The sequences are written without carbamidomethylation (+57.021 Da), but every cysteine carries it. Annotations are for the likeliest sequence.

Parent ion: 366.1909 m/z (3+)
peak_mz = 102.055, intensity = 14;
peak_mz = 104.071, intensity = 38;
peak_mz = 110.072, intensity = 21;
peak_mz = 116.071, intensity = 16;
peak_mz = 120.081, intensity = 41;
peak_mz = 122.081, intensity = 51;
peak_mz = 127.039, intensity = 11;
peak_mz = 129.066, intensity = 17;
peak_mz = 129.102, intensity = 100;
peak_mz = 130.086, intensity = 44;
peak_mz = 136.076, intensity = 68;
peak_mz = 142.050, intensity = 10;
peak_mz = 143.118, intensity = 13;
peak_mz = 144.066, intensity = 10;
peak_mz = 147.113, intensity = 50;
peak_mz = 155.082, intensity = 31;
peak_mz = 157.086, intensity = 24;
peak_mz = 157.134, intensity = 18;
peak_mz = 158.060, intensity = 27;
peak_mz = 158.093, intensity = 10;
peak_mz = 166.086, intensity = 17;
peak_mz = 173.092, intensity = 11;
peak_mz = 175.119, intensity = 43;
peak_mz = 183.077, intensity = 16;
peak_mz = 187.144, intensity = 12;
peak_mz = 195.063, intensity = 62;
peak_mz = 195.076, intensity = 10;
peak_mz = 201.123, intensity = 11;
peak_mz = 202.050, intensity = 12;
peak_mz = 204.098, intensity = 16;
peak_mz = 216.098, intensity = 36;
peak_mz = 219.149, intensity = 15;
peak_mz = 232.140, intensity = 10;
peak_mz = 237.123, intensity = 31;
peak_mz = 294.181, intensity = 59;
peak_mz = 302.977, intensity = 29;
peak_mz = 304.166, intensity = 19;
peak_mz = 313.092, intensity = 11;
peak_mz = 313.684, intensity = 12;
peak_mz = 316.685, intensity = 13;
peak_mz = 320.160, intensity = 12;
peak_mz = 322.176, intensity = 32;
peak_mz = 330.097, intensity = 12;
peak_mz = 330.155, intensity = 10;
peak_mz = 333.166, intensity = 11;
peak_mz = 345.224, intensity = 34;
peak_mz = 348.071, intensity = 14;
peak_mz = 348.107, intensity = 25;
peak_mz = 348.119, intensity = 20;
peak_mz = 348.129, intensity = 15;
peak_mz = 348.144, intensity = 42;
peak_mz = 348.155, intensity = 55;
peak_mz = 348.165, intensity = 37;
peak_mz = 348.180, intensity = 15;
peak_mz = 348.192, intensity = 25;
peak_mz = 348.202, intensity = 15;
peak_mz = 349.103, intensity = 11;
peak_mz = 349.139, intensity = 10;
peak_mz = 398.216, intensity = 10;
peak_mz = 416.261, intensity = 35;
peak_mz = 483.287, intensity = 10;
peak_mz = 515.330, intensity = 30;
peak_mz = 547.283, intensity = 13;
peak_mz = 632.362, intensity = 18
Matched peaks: 147.113 y1, 632.362 y5, 316.685 y5^2+, 398.216 y6^2+, 129.102 y1-18, 130.086 y1-17, 183.077 b2-18, 102.055 a1, 173.092 a2, 136.076 immonium Y
Best match: EATYDQ(+0.98)IKK, uncertain, 45%

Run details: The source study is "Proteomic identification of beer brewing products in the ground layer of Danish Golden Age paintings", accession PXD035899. The sample: material: painting ground layer (canvas). The proteins had been digested by trypsin. Acquired on Q Exactive HF with HCD.